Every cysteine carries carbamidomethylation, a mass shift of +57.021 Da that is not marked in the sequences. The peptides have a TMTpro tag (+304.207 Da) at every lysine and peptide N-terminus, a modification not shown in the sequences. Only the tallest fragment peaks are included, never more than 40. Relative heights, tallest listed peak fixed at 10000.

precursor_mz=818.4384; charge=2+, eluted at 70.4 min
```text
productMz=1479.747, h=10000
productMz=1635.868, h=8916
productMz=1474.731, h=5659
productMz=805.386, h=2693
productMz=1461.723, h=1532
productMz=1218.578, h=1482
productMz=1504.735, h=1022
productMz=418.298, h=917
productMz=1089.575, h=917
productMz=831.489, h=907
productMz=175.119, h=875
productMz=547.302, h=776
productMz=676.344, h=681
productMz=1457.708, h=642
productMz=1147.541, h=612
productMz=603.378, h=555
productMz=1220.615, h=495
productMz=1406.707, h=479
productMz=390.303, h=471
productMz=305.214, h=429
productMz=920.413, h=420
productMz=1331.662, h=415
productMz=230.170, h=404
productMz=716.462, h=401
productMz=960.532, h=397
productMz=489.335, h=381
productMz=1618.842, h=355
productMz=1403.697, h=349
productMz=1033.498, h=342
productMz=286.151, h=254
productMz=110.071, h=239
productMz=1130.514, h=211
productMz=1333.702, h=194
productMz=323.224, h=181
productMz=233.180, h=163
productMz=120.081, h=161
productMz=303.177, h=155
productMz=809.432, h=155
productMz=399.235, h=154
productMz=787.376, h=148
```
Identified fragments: [(175.119, "y_1"), (286.151, "y_2-NH3"), (303.177, "y_2"), (305.214, "tag ion"), (390.303, "a_1"), (399.235, "y_3-NH3"), (418.298, "b_1"), (489.335, "b_2"), (547.302, "y_4"), (603.378, "b_3"), (676.344, "y_5"), (716.462, "b_4"), (787.376, "y_6-H2O"), (805.386, "y_6"), (809.432, "precursor-H2O^2"), (831.489, "b_5"), (920.413, "y_7"), (960.532, "b_6"), (1033.498, "y_8"), (1089.575, "b_7"), (1130.514, "y_9-NH3"), (1147.541, "y_9"), (1218.578, "y_10"), (1220.615, "b_8"), (1333.702, "b_9"), (1635.868, "precursor")]
Putative peptide: LANIDEEMLQR
Certainty: 0.99
Molecular formula: C63[13C]7H119N17[15N]2O23S
Monoisotopic mass: 1634.8622 Da
Precursor mass error: +0.0 ppm
Intensity explained: 53%
Source protein: Arginine--tRNA ligase, cytoplasmic (Rars1, P40329)
Position in protein: 547-557
Residues the ladder does not order: none

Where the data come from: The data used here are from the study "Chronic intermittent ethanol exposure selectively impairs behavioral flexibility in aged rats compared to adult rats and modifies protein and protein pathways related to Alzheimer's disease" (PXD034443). Sample source (organism): Rattus norvegicus. Sample conditions: material: hippocampus; time: young adult (8 weeks old at start); tmt mix: ethanol gavage and water gavage rats; fraction: 19. Cleaved with trypsin. Instrument used: Q Exactive HF.